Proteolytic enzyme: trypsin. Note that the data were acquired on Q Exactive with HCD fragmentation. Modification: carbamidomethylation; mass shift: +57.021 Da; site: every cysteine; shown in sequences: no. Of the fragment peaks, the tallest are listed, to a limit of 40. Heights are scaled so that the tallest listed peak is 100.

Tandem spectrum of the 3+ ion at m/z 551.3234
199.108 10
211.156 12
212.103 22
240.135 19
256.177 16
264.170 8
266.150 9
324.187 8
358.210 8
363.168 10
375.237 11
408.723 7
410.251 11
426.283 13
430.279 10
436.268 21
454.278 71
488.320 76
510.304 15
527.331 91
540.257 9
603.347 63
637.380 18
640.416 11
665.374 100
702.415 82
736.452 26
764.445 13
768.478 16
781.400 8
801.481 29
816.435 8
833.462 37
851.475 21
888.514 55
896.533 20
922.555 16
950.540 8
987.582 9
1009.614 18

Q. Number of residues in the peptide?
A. The peptide is 15 residues long.

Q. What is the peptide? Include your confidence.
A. RVPTPNVSVVDLTVR
Assignment confidence: firm

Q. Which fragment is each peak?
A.
199.108: int(PT)
212.103: int(PN)
256.177: b2
324.187: b6-H2O++
358.210: y3-NH3
375.237: y3
426.283: a4
436.268: b4-H2O
454.278: b4
488.320: y4
603.347: y5
637.380: a6
665.374: b6
702.415: y6
736.452: a7
764.445: b7
801.481: y7
833.462: b8-H2O
851.475: b8
888.514: y8
922.555: a9
950.540: b9
987.582: y9

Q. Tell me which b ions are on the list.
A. b2, b4, b6, b7, b8 and b9.